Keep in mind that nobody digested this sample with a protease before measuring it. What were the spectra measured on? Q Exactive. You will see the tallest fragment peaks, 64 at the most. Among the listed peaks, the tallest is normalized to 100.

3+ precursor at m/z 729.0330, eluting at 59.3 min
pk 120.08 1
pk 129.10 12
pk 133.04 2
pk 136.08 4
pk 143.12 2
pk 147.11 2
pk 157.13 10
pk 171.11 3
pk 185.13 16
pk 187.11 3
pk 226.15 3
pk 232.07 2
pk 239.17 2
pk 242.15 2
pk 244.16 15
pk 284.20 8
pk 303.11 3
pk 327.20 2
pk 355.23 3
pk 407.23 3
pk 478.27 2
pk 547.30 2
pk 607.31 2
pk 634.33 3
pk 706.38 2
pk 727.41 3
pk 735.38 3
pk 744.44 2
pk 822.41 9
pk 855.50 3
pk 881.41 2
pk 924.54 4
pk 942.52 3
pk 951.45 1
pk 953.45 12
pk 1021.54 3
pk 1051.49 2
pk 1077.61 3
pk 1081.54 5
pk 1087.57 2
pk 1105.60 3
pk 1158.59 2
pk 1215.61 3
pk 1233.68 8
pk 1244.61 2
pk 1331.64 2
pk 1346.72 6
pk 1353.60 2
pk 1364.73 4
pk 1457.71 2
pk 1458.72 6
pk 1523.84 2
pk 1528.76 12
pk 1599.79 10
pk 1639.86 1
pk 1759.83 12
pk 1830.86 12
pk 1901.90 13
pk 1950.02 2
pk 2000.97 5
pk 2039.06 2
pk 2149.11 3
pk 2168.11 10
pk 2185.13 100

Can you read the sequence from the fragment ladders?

Neutral mass 2184.077 Da (precursor m/z 729.0330, 3+).

Start at 19.018 (water plus a proton) and follow the y series from the C-terminus:
y1 147.11: +128.09 = K
y2 244.16: +97.05 = P
y3 407.23: +163.07 = Y
y4 478.27: +71.04 = A
y5 607.31: +129.04 = E
y6 706.38: +99.07 = V
y? 1021.54: +315.16 = residues not identified by this step
y? 1158.59: +137.05 = H
y? 1215.61: +57.02 = G
y? 1457.71: +242.10 = perhaps N + Q (order unknown)
y? 1528.76: +71.05 = A
y? 1599.79: +71.03 = A
y? 1759.83: +160.04 = C(+57.02)
y? 1830.86: +71.03 = A
y? 1901.90: +71.04 = A
y? 2000.97: +99.07 = V
Taking the last y ion from MH+ leaves 184.11 = perhaps A + L/I (order unknown)

From a start of one proton (1.007), the b ions read from the N-terminal end:
b2 185.13: +184.12 = perhaps A + L/I (order unknown)
b3 284.20: +99.07 = V
b4 355.23: +71.03 = A

Partial sequence: [184.12 Da]VAAC(+57.02)AA[242.10 Da]GH[315.16 Da]VEAYPK.

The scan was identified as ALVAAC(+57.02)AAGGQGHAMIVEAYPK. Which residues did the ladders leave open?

184.12 = AL (calculated 184.121)
242.10 = GGQ (calculated 242.102)
315.16 = AMI (calculated 315.162)
Whole peptide: calculated 2184.082 Da, measured 2184.077.

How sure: very high, 99%
Interpreted peaks: y1-H2O at 129.10, imm(C(cam)) at 133.04, imm(Y) at 136.08, y1 at 147.11, a2 at 157.13, b2 at 185.13, y2-H2O at 226.15, internal-VAA at 242.15, y2 at 244.16, b3 at 284.20, internal-AAC(+57.02) at 303.11, b4 at 355.23, y3 at 407.23, y4 at 478.27, y5 at 607.31, y6 at 706.38, y19(2+) at 951.45, b11-NH3 at 953.45, y9 at 1021.54, y10 at 1158.59, y11 at 1215.61, y14 at 1457.71, y15 at 1528.76, y16 at 1599.79, y17 at 1759.83, y18 at 1830.86, y19 at 1901.90, y20 at 2000.97